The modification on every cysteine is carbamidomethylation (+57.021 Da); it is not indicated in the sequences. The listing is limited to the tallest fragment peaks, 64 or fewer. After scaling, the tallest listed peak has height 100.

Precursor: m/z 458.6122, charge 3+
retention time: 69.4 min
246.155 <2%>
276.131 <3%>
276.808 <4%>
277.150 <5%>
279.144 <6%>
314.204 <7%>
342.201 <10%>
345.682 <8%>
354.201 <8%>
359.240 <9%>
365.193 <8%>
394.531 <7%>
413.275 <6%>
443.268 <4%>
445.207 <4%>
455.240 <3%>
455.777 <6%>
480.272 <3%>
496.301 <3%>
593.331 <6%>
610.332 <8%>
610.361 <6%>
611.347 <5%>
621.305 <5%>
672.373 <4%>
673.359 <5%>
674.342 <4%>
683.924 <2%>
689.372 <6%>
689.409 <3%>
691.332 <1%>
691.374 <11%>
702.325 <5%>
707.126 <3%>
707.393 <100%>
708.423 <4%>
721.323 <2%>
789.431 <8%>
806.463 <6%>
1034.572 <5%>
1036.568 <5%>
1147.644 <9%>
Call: LLIDIVPNHIAR, favoured, 70% / LIIDIVPNHIAR, outside chance, 25%
I/L variants: identical fragment masses.
Observed mass: 1372.815 Da
Explained peaks (top candidate):
- 246.155: y2
- 342.201: int. LID
- 345.682: y6-NH3^2
- 354.201: y6^2
- 359.240: y3
- 365.193: int. NHI
- 496.301: y4
- 707.393: y6
- 789.431: y7-NH3
- 806.463: y7
- 1034.572: y9
- 1147.644: y10

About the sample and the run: This one is from Flavobacterium johnsoniae. Recorded for this sample: medium: CYE medium. The protein sample was treated with trypsin for digestion. Acquired on timsTOF Pro.